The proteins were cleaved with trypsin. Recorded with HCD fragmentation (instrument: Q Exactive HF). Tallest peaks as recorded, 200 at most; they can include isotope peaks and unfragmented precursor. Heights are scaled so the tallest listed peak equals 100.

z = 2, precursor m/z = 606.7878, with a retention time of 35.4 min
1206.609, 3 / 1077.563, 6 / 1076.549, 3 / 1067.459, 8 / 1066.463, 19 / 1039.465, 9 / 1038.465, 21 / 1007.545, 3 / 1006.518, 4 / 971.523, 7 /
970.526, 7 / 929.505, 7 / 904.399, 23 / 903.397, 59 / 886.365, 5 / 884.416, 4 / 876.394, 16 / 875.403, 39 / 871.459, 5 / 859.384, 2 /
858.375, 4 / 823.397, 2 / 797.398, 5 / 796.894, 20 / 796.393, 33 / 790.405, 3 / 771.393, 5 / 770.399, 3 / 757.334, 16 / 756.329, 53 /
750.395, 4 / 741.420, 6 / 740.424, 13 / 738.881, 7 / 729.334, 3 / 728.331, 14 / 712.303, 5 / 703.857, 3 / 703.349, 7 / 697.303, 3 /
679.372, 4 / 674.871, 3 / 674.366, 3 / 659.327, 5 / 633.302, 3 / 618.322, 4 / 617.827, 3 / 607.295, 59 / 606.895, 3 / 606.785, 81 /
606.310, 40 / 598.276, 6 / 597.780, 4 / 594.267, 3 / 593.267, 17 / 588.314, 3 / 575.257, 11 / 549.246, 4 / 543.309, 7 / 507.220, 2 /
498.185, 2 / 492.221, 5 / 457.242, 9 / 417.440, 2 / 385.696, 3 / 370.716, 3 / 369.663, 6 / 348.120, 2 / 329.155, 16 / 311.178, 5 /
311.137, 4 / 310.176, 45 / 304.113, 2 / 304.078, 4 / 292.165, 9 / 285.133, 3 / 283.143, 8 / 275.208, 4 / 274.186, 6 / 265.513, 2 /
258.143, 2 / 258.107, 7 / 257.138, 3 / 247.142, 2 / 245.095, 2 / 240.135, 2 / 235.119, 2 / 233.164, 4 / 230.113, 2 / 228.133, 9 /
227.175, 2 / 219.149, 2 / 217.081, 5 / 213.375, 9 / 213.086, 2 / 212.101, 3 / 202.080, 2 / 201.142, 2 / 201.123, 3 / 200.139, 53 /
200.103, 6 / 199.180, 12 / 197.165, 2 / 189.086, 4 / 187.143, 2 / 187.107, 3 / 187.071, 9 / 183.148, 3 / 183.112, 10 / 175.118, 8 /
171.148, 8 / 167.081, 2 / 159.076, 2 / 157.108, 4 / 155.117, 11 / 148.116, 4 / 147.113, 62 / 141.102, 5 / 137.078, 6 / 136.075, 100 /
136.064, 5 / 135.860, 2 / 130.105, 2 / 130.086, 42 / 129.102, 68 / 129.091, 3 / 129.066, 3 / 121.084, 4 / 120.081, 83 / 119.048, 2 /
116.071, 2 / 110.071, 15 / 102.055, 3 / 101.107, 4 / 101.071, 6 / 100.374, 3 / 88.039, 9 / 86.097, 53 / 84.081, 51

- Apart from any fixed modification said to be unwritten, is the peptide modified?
  No, none.

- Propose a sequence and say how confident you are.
    RGDYTYFYK [0.99]

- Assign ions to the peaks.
  Imm-Y: 136.08
Imm-F: 120.08
p++: 606.79
y1-H2O: 129.10
y1: 147.11
b7: 903.40
b6: 756.33
Imm-K-NH3: 84.08
y2: 310.18
y1-NH3: 130.09
a7: 875.40
b7 isotope: 904.40
y8-H2O: 1038.47
b8: 1066.46
b5: 593.27
b3: 329.16
b6 isotope: 757.33
a6: 728.33
b5-H2O: 575.26
y2-H2O: 292.17
y3: 457.24
y8-H2O isotope: 1039.47
Imm-D: 88.04
b8 isotope: 1067.46
int. YF-CO: 283.14
y5-H2O: 703.35
p-NH3++: 598.28
b6-H2O++: 369.66
Imm-Y isotope: 137.08
b7-NH3: 886.37
b4: 492.22
y2 isotope: 311.18
Imm-K: 101.11
Imm-F isotope: 121.08
p-H2O++: 597.78
int. YF: 311.14
y6: 884.42
y1 isotope: 148.12
a6 isotope: 729.33
b5 isotope: 594.27
y1-H2O isotope: 130.11

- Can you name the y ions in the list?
  y1, y2, y3 and y6.

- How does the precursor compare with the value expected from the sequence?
  Using the theoretical m/z of 606.7878, one obtains an error of -0.1 ppm.